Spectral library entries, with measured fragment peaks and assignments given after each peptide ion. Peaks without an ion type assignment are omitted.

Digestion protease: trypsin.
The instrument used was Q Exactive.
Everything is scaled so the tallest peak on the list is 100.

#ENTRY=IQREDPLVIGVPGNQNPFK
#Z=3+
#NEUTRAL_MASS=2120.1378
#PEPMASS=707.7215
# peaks
147.113 26 <y1> / 242.150 4 <b2> / 270.181 13 <internal VIG> / 391.234 17 <y3> / 451.230 4 <y8^2> / 505.279 4 <y4> / 511.227 7 <internal PGNQN> / 642.321 25 <b5> /
739.372 6 <b6> / 747.381 4 <y6> / 804.397 4 <y7> / 852.456 27 <b7> / 884.427 5 <y8-NH3> / 901.454 100 <y8> / 951.526 30 <b8> / 1057.542 5 <y10> /
1121.636 23 <b10> / 1220.703 4 <b11>
END
How sure: firm, 99%

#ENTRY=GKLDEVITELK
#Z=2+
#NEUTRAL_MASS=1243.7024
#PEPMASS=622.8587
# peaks
86.097 73 <imm. L/I> / 102.056 6 <imm. E> / 129.102 100 <y1-H2O> / 130.086 12 <y1-NH3> / 147.113 19 <y1> / 169.098 6 <b2-NH3> / 185.165 8 <internal VI-CO> / 186.124 41 <b2> /
197.129 2 <internal IT-H2O> / 201.123 4 <internal LD-CO> / 213.160 5 <internal VI> / 215.139 3 <internal IT> / 229.119 4 <internal LD> / 231.098 2 <internal TE> / 245.077 2 <internal DE> / 260.197 11 <y2> /
281.198 11 <b3-H2O> / 299.208 10 <b3> / 344.145 4 <internal DEV> / 344.182 2 <internal ITE> / 358.161 3 <internal LDE> / 371.229 4 <y3-H2O> / 389.240 3 <y3> / 414.235 4 <b4> /
457.230 5 <internal LDEV> / 490.288 8 <y4> / 603.371 7 <y5> / 642.346 2 <b6> / 702.441 6 <y6> / 831.482 5 <y7> / 946.510 16 <y8> / 1059.594 16 <y9>
END
How sure: firm, 99%

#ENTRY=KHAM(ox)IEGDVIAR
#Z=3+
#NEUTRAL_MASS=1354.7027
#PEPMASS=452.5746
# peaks
102.056 57 <imm. E> / 110.072 100 <imm. H> / 112.088 8 <imm. R-NH3> / 158.093 13 <y1-NH3> / 175.119 69 <y1> / 229.130 13 <y2-NH3> / 246.156 39 <y2> / 266.161 9 <b2> /
272.124 11 <internal GDV> / 359.240 69 <y3> / 420.236 19 <b4-CH4SO> / 458.308 55 <y4> / 484.234 22 <b4> / 573.336 19 <y5> / 597.318 12 <b5> / 630.358 81 <y6> /
741.390 16 <y7-H2O> / 759.399 21 <y7> / 898.408 10 <b8>
END
How sure: firm, 99%